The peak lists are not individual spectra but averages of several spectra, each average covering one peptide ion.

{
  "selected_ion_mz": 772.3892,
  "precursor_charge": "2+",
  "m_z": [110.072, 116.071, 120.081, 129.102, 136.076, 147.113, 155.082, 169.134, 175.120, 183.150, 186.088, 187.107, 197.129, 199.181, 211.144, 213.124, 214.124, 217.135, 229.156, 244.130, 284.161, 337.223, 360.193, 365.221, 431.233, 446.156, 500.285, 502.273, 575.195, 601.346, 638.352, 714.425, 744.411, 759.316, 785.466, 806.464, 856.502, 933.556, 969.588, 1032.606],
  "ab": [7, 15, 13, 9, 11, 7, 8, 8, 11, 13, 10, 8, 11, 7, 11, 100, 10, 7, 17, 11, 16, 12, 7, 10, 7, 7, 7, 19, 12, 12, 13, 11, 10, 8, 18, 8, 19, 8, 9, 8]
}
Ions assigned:
m/z 175.120: y1
m/z 431.233: y3
m/z 502.273: y4
m/z 601.346: y5
m/z 714.425: y6
m/z 785.466: y7
m/z 856.502: y8
m/z 969.588: y9
m/z 446.156: b4
m/z 575.195: b5
m/z 759.316: b7
Candidates: {"GET[Carbamyl]DELAALVAQQR": 0.99}
Monoisotopic mass: 1542.7638 Da | Share of listed intensity explained: 26% | Backbone bonds with an ion: 9 of 13

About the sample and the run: Sample: Escherichia coli. Ions fragmented via HCD.